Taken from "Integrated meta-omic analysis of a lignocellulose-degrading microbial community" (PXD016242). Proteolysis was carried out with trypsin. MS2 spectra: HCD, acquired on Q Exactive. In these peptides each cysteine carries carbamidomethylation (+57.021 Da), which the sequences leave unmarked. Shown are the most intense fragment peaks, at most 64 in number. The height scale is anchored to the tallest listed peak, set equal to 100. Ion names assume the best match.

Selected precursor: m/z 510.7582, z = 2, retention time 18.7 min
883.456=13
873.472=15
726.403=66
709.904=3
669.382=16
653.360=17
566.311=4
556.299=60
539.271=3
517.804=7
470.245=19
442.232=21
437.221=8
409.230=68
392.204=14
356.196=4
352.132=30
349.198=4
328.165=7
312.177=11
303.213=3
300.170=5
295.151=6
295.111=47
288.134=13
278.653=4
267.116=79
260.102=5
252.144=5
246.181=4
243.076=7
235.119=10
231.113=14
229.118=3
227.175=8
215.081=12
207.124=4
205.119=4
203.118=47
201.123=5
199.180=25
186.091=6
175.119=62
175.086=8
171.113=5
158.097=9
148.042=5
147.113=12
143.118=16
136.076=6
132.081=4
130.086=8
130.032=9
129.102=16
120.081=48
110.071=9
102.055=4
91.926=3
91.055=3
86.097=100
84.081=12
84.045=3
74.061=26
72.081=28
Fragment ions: 175.119 y1 +R; 312.177 y2 +H; 409.230 y3 +P; 556.299 y4 +F; 278.653 y4++; 669.382 y5 +I; 726.403 y6 +G; 873.472 y7 +F; 295.111 b2 +M[Oxidation]F; 352.132 b3 +G; 295.151 y2-NH3; 392.204 y3-NH3; 539.271 y4-NH3; 231.113 b2-CH4SO; 288.134 b3-CH4SO; 267.116 a2; 143.118 int GI-CO; 171.113 int GI; 207.124 int PH-CO; 235.119 int PH; 86.097 L/I immonium; 110.071 H immonium; 120.081 F immonium
Sequences that fit: {"M[Oxidation]FGIFPHR": "99%"}
Modifications: oxidation on M1
Mass error: +0.7 ppm
Intensity explained: 64%
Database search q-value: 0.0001
Order not fixed by the main ion series: none